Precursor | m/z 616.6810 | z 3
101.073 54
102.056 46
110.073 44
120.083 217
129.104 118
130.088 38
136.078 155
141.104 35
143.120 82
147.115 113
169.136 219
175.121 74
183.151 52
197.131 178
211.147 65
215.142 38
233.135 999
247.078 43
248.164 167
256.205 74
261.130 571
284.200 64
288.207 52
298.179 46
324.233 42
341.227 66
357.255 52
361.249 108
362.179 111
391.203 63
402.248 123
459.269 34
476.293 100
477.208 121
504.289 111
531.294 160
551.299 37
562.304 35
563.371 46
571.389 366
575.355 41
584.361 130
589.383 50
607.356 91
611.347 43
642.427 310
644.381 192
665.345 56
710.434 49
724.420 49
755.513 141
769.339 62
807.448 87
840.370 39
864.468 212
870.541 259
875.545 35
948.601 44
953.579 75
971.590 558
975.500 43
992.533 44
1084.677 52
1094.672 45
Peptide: QLKPLFEQGYLEQVR
Posterior probability: 99%
Mods: none | Elemental formula: C85H134N22O24 | Error: +14.6 ppm | Intensity explained: 19% | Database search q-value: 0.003 | Species: Leuconostoc gasicomitatum | Precursor neutral mass: 1847.021 Da | Residues whose order the peaks leave open: Q1-E7, Q13-V14
Identified fragments:
  101.073 a1+
  102.056 imm(E)
  120.083 imm(F)
  136.078 imm(Y)
  175.121 y1+
  402.248 y3+
  531.294 y4+
  644.381 y5+
  710.434 b6-NH3+
  807.448 y6+
  864.468 y7+
  975.500 y8-NH3+
  992.533 y8+
Likely interfering peptide: M[Oxidation]LTDIAPIITK/2 at m/z 616.36, with y1+ 147.115, y2+ 248.164, b2+ 261.130, y3+ 361.249, b3+ 362.179, b4+ 477.208, y5+ 571.389, y6+ 642.427, y7+ 755.513, y8+ 870.541, y9+ 971.590, y10+ 1084.677

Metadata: Sample details: material: bacterial cells; medium: meat simulation medium; time: exponential growth phase. Digestion enzyme: trypsin. Instrument = Q Exactive HF-X; fragmentation = HCD.